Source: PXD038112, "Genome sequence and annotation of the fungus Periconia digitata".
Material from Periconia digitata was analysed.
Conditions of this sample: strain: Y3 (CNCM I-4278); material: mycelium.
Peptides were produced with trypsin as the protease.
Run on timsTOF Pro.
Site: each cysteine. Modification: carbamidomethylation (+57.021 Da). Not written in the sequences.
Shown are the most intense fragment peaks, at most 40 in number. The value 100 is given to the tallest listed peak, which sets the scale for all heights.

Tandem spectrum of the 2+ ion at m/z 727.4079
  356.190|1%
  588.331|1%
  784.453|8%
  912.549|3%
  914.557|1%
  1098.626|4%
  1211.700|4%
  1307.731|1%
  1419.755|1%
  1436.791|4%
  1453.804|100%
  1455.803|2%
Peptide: NQLWKPVVNIDK
Assignment confidence: 0.99
PTMs: none
Chemical formula: C67H108N18O18
Theoretical neutral mass: 1452.8089 Da
Intensity explained: 92%
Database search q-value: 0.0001
Source protein: Large ribosomal subunit protein uL15 (PDIGIT_LOCUS4917, A0A9W4UA49)
Position in protein: 66-77
Taxon: Periconia digitata
Residues whose order the peaks leave open: N1-Q2, P6-V7, V8-K12
Peak assignments:
| m/z | ion |
|---|---|
| 356.19 | b3 |
| 588.33 | y5 |
| 784.45 | y7 |
| 912.55 | y8 |
| 1098.63 | y9 |
| 1211.70 | y10 |
| 1453.80 | precursor |